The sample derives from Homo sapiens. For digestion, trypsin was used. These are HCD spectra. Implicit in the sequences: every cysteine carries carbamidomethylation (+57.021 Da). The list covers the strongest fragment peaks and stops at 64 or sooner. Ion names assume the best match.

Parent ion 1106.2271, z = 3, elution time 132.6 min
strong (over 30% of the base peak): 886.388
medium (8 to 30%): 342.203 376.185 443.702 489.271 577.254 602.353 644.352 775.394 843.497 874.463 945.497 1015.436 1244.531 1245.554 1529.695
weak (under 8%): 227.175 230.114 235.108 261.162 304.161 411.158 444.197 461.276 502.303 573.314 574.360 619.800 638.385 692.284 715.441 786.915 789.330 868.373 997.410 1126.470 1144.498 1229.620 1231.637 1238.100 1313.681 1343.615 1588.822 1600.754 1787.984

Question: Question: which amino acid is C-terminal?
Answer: R (arginine).

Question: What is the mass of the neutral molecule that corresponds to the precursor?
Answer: That works out to 3315.659 Da: (m/z − 1.00728) × 3.

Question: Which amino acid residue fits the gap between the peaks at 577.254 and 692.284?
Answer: The spacing of 115.030 matches aspartate (D), whose residue mass is 115.027.

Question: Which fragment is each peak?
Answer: 886.388 -> y8, 577.254 -> y5, 1244.531 -> y11, 489.271 -> b4, 376.185 -> internal-LDF, 1015.436 -> y9, 602.353 -> b5, 342.203 -> b3, 443.702 -> y8 2+, 1529.695 -> y13, 843.497 -> b7, 644.352 -> internal-PPHLQA, 692.284 -> y6, 789.330 -> y7, 997.410 -> y9-H2O, 461.276 -> a4, 1787.984 -> b16, 573.314 -> internal-PPHLQ, 1343.615 -> y12, 1126.470 -> y10-NH3, 715.441 -> b6, 304.161 -> y2, 227.175 -> b2, 868.373 -> y8-H2O, 1600.754 -> y14, 574.360 -> a5, 261.162 -> internal-FL, 230.114 -> internal-TQ, 502.303 -> internal-FLLQ

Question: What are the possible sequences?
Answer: LLDFLLQPPHLQAMVAWVTQEPPDSGEER [99%]